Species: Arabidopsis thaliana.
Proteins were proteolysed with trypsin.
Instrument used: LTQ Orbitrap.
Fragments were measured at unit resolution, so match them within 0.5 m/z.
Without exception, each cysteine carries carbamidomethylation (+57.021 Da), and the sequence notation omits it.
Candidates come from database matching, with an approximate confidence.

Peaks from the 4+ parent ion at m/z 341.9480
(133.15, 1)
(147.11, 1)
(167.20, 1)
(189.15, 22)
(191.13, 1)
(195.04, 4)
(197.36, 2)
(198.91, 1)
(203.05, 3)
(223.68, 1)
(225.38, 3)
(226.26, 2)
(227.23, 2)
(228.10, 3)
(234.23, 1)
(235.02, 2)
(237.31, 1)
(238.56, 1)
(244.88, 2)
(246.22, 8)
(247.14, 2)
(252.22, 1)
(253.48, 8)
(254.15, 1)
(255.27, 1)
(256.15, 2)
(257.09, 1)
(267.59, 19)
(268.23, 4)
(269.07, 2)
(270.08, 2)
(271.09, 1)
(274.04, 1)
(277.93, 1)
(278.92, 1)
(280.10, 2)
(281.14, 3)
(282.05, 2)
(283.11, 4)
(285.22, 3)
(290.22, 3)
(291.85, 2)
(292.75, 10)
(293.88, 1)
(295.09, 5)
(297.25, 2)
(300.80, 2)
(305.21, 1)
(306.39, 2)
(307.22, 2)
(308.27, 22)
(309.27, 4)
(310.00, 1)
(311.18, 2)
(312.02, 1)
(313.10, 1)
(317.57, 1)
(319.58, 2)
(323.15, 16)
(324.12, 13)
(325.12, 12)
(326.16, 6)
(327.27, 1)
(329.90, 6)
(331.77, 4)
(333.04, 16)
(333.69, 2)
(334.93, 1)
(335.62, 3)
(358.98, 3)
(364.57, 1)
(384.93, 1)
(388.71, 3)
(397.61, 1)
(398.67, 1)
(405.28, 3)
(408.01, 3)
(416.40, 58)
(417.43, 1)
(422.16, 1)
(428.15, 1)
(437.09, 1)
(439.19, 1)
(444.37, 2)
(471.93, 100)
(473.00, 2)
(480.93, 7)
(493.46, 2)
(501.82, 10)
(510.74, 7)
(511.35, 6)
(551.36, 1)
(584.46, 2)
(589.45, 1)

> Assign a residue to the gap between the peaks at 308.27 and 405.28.
Difference 97.01, in line with proline (P) (residue mass 97.05).

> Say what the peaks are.
  246.22 y2+ +VK
  416.40 y7++
  480.93 y8++ +E
  195.04 b2+ +GH
  308.27 b3+ +L
  405.28 b4+ +P
  267.59 b5++ +E
  388.71 b7++ +NK
  471.93 y8-H2O++
  290.22 b3-H2O+
  501.82 b9-H2O++

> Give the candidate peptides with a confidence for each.
GHLPENKPFVVK
ID confidence: confident

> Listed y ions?
y2, y7 and y8.

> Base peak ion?
Peak at m/z 471.93, assigned y8-H2O++: the last 8 residues (ENKPFVVK), charge 2+ after loss of water.

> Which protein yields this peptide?
Large ribosomal subunit protein uL15y (RPL27AB, Q9LR33), residues 112 to 123; number of other genes with the same peptide: 1.

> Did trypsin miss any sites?
None were missed.